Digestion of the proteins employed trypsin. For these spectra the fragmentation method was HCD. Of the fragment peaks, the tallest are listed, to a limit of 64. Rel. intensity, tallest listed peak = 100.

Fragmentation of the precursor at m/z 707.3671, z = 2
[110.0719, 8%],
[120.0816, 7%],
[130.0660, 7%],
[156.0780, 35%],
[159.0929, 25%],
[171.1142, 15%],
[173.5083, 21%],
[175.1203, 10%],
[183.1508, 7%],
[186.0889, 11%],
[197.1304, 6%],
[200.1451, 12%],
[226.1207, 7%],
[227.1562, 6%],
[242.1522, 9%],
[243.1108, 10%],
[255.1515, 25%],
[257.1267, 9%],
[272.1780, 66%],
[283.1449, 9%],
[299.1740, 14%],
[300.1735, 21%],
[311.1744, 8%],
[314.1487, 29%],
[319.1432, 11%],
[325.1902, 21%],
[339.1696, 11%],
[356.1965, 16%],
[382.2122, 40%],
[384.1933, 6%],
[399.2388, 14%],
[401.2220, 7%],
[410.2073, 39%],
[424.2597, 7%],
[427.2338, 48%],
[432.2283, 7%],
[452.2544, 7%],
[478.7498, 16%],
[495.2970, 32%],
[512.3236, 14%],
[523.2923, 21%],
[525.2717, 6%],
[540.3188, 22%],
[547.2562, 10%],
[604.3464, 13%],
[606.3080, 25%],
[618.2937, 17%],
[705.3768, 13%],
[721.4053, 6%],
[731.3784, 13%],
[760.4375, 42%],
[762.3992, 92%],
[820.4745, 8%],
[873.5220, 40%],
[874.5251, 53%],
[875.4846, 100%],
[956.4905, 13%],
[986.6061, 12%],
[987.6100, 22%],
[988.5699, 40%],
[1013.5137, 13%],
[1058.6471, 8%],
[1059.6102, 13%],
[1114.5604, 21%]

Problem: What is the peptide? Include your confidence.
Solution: WLTGPQLADLYH
Estimated probability: 0.99

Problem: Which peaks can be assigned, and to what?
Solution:
110.0719 imm. H
156.0780 y1
159.0929 imm. W
272.1780 a2
283.1449 int GPQ
300.1735 b2
319.1432 y2
384.1933 int TGPQ
401.2220 b3
432.2283 y3
478.7498 y8^2
525.2717 int PQLAD
547.2562 y4
618.2937 y5
731.3784 y6
956.4905 y8
1013.5137 y9
1114.5604 y10

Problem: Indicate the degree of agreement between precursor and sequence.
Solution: Theoretical m/z = 707.3617, thus error = +7.6 ppm.

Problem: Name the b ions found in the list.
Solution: b2 and b3.

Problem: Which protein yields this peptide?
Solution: Enolase 1 (ENO1, P00924), residues 273 to 284.

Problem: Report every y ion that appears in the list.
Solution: y1, y2, y3, y4, y5, y6, y8, y9 and y10.